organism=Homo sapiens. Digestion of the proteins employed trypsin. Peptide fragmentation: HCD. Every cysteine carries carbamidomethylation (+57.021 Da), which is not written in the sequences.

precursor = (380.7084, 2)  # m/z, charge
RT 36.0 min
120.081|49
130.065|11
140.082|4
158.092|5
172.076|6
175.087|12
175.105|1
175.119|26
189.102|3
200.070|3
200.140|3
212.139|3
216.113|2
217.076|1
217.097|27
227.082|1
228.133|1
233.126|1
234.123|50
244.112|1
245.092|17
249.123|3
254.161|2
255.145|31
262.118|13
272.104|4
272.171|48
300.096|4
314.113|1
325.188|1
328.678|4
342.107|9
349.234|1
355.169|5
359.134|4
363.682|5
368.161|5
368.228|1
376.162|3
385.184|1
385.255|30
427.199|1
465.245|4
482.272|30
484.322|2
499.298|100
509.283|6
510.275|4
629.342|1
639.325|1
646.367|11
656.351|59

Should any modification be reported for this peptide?
None to report.

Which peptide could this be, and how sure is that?
NFNLPR (99%)

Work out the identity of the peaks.
499.298 y4, 234.123 a2, 120.081 imm(F), 272.171 y2, 255.145 y2-NH3, 482.272 y4-NH3, 385.255 y3, 175.119 y1, 245.092 b2-NH3, 262.118 b2, 646.367 y5, 158.092 y1-NH3, 359.134 b3-NH3, 200.140 NL-CO internal, 376.162 b3, 254.161 y2-H2O, 368.228 y3-NH3, 228.133 NL internal, 325.188 NLP internal, 629.342 y5-NH3